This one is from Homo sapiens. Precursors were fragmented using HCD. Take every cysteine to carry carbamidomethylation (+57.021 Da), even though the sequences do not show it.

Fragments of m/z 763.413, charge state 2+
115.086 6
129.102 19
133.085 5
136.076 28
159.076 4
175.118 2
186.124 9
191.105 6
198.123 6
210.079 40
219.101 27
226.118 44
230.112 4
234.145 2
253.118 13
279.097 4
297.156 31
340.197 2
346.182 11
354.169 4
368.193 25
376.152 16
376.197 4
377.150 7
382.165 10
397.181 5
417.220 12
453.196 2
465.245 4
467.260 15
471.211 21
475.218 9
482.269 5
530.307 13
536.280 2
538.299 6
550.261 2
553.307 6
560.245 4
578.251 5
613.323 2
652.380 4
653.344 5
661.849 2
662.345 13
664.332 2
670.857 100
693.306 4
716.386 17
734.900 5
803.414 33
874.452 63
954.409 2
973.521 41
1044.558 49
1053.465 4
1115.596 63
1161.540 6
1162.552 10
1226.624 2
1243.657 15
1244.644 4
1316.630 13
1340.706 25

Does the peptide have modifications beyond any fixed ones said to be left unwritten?
No, there is none to report.

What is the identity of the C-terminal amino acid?
It is arginine (R).

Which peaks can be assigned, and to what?
* 159.076 = AS internal
* 175.118 = y1
* 186.124 = b2
* 198.123 = PQ-CO internal
* 226.118 = PQ internal
* 297.156 = PQA internal
* 346.182 = y4
* 368.193 = PQAA internal
* 417.220 = y5
* 465.245 = b5-NH3
* 467.260 = PQAAV internal
* 482.269 = b5
* 530.307 = y6
* 536.280 = b6-NH3
* 538.299 = PQAAVA internal
* 553.307 = b6
* 613.323 = y13-H2O^2
* 652.380 = b7
* 661.849 = y14-H2O^2
* 662.345 = y14-NH3^2
* 670.857 = y14^2
* 716.386 = y7
* 734.900 = y15^2
* 803.414 = y8
* 874.452 = y9
* 973.521 = y10
* 1044.558 = y11
* 1115.596 = y12
* 1226.624 = y13-NH3
* 1243.657 = y13
* 1340.706 = y14

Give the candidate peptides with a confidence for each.
1. GKPQAAVASWLAGGGR (very strong, 99%)

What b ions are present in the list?
b2, b5, b6 and b7.

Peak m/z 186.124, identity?
m/z: 186.124 | Ion: b2 | Description: the first 2 residues (GK), charge 1+

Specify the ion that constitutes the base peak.
The ion y14^2 accounts for m/z 670.857: the last 14 residues (PQAAVASWLAGGGR), charge 2+.

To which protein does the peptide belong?
Glucoside xylosyltransferase 1 (GXYLT1, Q4G148), residues 39 to 54.